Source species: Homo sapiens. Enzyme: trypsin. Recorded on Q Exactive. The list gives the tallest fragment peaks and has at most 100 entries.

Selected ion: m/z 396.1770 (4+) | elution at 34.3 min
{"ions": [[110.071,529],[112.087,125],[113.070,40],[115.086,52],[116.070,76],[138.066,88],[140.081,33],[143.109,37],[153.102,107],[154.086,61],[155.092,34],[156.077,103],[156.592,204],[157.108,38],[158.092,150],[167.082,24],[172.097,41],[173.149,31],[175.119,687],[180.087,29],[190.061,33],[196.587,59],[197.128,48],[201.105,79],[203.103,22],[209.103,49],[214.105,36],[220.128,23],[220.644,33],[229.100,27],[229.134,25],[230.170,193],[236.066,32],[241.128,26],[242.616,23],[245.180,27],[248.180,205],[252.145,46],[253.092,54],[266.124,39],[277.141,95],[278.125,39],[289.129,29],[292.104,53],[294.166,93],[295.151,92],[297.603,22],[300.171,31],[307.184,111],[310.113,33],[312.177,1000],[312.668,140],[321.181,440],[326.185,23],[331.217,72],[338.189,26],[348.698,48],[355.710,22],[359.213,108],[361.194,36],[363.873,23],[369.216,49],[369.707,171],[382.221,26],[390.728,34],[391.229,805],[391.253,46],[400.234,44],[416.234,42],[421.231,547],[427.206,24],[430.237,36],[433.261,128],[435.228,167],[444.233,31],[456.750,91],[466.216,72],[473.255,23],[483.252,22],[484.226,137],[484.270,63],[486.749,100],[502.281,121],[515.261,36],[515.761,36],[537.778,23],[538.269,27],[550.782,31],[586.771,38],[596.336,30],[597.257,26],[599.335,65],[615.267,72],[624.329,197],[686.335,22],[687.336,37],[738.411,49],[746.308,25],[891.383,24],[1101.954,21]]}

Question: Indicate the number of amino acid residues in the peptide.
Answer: The peptide is 11 residues long.

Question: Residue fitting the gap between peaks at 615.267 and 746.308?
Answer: The difference is 131.041, which corresponds to methionine (M), residue mass 131.040.

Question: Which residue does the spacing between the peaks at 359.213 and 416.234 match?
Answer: The gap equals 57.021 and corresponds to glycine (G), which has a residue mass of 57.021.

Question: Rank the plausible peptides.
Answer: (tmt)-EGS(ph)RPMMGDHR
Posterior probability: 99%
Close rivals: none found

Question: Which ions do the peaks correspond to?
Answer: 175.119 y1; 312.177 y2; 156.592 y2^2; 427.206 y3; 214.105 y3^2; 484.226 y4; 242.616 y4^2; 615.267 y5; 746.308 y6; 359.213 b1; 416.234 b2; 157.108 y1-H2O; 158.092 y1-NH3; 294.166 y2-H2O; 295.151 y2-NH3; 466.216 y4-H2O; 597.257 y5-H2O; 321.181 b4-H3PO4^2; 738.411 b5-H3PO4; 369.707 b5-H3PO4^2; 435.228 b6-H3PO4^2; 586.771 b9-H3PO4^2; 331.217 a1; 201.105 internal PM-CO; 229.100 internal PM; 253.092 internal DH; 310.113 internal GDH; 110.071 H immonium; 112.087 R-NH3 immonium; 230.170 whole tag

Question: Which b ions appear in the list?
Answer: b1 and b2.